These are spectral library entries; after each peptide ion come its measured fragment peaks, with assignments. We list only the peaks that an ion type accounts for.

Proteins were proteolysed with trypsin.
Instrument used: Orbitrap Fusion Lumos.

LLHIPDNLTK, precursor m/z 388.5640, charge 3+
129.1022|48.32 y1-H2O
130.0862|23.96 y1-NH3
147.1129|35.47 y1
199.1802|6.09 a2
230.1498|7.03 y2-H2O
248.1607|30.22 y2
327.1297|19.06 int(PDN)
346.2233|14.17 b3-H2O
361.2444|6.65 y3
364.2337|100.00 b3
440.2134|8.61 int(IPDN)
458.2570|5.62 y4-NH3
475.2872|9.81 y4
477.3160|14.84 b4
590.3109|9.69 y5
670.3386|16.43 y6-NH3
687.3611|35.72 y6
783.4258|3.95 y7-NH3
800.4442|12.94 y7
Estimated confidence: 95%